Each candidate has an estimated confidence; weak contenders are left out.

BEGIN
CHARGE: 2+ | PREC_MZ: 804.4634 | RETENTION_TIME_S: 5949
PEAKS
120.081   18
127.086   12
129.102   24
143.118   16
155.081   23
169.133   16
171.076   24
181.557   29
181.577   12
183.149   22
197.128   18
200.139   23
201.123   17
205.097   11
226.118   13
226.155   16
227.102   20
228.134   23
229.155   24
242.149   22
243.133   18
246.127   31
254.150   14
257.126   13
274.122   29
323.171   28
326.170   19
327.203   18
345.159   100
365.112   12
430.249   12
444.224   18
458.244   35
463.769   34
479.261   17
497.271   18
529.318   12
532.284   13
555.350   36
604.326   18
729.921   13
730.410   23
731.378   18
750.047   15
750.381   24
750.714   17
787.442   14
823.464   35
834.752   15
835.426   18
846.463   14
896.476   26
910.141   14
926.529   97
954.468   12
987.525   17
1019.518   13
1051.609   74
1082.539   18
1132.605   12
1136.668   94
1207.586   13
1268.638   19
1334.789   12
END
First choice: C[Carbamidomethyl]LALVPANTLPKTPL - good, 90%
Monoisotopic mass: 1606.9116 Da
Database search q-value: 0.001
Measured neutral mass: 1606.912 Da
Order not fixed by the main ion series: C1-L2, P6-L10, P11-T13, P14-L15
Explained peaks:
229.155  y2
555.350  y5
1051.609  y10
274.122  b2
345.159  b3
458.244  b4
246.127  a2
430.249  a4
327.203  PKT internal
497.271  PANTL internal

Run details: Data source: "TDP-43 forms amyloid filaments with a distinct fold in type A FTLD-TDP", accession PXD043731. Species of origin: Homo sapiens. The proteins underwent chymotrypsin digestion. Acquisition details: instrument Orbitrap Eclipse, fragmentation HCD.